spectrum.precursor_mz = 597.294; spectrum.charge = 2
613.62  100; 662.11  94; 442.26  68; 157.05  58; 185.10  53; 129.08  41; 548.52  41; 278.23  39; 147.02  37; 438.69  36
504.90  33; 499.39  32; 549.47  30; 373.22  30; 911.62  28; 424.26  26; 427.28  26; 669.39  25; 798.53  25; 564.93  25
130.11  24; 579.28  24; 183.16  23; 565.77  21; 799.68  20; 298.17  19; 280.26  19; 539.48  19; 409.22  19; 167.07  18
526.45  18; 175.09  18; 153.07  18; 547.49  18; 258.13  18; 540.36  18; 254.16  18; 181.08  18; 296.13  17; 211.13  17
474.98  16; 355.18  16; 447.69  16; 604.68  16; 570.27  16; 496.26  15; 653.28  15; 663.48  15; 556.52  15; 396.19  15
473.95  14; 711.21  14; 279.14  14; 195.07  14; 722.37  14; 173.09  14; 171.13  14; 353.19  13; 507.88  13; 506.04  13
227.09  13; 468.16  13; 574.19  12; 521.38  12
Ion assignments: 147.02 [y1] | 373.22 [y3] | 185.10 [b2] | 298.17 [b3] | 427.28 [b4] | 526.45 [b5] | 129.08 [y1-H2O] | 258.13 [y2-H2O] | 355.18 [y3-H2O] | 442.26 [y4-H3PO4] | 570.27 [y5-H3PO4] | 669.39 [y6-H3PO4] | 798.53 [y7-H3PO4] | 911.62 [y8-H3PO4] | 504.90 [y9-H3PO4++] | 167.07 [b2-H2O] | 280.26 [b3-H2O] | 409.22 [b4-H2O] | 157.05 [a2] | 548.52 [precursor-H3PO4++]
Putative peptide: SPIEVKS[+79.9663]PEK
ID confidence: 99%
Could also be: none
Formula: C49H85N12O20P | Cleavages seen: 6 of 9 | Neutral mass: 1192.573 Da | Stretches of unproven order: S1-P2, K6-S7, P8-E9

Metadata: The sample comes from Mus musculus. Run on Orbitrap Fusion Lumos. The fragment scans are low resolution (about ±0.5 m/z).